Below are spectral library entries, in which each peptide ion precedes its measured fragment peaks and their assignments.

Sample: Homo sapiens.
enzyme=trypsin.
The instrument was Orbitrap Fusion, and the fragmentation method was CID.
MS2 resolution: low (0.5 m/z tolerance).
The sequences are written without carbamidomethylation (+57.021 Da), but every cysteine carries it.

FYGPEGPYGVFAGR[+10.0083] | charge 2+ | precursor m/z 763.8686
283.20;3% = a2
313.16;2% = y3
460.19;13% = y4
571.26;3% = y11-H2O++
576.23;3% = b5-H2O
580.30;25% = y11++
594.22;6% = b5
608.76;100% = y12++
609.73;8%
616.41;6% = y6
651.19;8% = b6
690.44;11% = y13++
720.51;2%
727.06;2%
740.96;3%
742.02;3%
745.54;4%
746.29;4%
749.33;2%
751.39;12%
752.29;8%
753.29;4%
754.16;3%
754.90;10% = precursor-H2O++
847.22;3%
875.45;2%
876.40;19% = y8
877.31;3% = y8 iso1
911.33;5% = b8
933.47;19% = y9
934.44;4% = y9 iso1
1062.37;2% = y10
1067.39;9% = b10
1068.37;3% = b10 iso1
1159.52;7% = y11
1214.38;4% = b11
1215.55;3% = b11 iso1
1216.46;15% = y12
1217.47;4% = y12 iso1
1285.51;4% = b12
Match probability: 0.99

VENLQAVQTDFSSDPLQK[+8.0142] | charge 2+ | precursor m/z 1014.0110
493.30;39% = y4
782.30;40% = y7
788.90;37%
929.53;31% = y8
935.16;38%
938.87;39%
964.36;30% = y17++
965.33;50%
969.39;32%
982.21;76%
983.16;57%
986.66;45%
993.59;33%
995.23;80%
996.19;96%
1001.91;100%
1005.03;71% = precursor-H2O++
1037.52;30%
1038.81;33%
1041.57;59%
1044.51;42% = y9
1049.48;39%
1098.43;47% = b10
1106.98;30%
1125.04;52%
1126.02;45%
1128.27;36%
1145.39;67% = y10
1171.70;34%
1205.22;49%
1206.36;43%
1271.07;48%
1272.00;34%
1273.53;87% = y11
1372.60;55% = y12
1443.62;49% = y13
1534.72;42% = b14
1574.56;45%
1575.63;42%
1576.56;34%
Match probability: 0.99